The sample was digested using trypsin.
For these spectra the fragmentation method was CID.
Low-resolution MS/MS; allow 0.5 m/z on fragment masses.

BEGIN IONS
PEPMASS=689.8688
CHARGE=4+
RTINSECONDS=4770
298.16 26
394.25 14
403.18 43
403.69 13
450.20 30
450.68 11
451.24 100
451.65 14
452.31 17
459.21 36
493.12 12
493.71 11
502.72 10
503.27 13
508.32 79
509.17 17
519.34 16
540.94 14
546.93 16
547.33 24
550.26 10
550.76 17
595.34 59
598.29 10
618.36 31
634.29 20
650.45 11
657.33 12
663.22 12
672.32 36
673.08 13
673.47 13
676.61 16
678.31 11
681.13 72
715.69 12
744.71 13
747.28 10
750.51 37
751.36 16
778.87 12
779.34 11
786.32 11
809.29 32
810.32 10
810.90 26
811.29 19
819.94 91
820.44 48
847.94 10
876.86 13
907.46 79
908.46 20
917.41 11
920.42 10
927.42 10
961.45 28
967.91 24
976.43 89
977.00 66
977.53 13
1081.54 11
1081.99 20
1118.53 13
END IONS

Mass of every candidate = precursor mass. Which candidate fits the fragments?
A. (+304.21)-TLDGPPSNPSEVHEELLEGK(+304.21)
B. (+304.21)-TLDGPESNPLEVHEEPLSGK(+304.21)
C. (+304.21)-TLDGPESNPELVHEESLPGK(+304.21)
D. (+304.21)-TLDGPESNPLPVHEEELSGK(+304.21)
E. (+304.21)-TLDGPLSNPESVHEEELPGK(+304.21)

Option B.

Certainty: 99%
Annotation: y1 +K(+304.21) = 451.24 | y2 +G = 508.32 | y3 +S = 595.34 | y3^2 = 298.16 | y5^2 +PL = 403.18 | y9^2 = 650.45 | y12^2 +PLE = 819.94 | y13^2 +N = 876.86 | y14^2 +S = 920.42 | b2 +(+304.21)-TL = 519.34 | b3 +D = 634.29 | b6 +GPE = 917.41 | b8 +SN = 1118.53 | b12^2 = 778.87 | b15^2 +HEE = 976.43 | b17^2 +PL = 1081.99 | y2 isotope = 509.17